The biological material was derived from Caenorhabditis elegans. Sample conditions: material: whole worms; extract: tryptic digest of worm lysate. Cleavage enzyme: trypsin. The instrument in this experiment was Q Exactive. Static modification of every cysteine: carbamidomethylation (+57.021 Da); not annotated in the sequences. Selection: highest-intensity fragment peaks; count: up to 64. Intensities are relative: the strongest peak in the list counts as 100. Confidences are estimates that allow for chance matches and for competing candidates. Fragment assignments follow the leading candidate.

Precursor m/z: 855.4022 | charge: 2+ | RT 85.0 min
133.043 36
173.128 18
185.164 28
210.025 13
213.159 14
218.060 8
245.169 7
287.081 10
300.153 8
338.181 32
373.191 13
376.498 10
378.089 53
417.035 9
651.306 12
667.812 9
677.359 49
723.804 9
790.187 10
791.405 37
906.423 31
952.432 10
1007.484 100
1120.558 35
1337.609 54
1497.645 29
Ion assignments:
m/z 133.043: C(cam) immonium
m/z 185.164: a2
m/z 213.159: b2
m/z 218.060: CG internal
m/z 338.181: y2
m/z 373.191: b3
m/z 378.089: CGC internal
m/z 677.359: y5
m/z 791.405: y6
m/z 906.423: y7
m/z 1007.484: y8
m/z 1120.558: y9
m/z 1337.609: y11
m/z 1497.645: y12
Putative peptide: VICGCITDNPEIYR (0.99)
Error: -0.8 ppm
Backbone bonds with an ion: 8 of 13
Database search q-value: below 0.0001
Species: Caenorhabditis elegans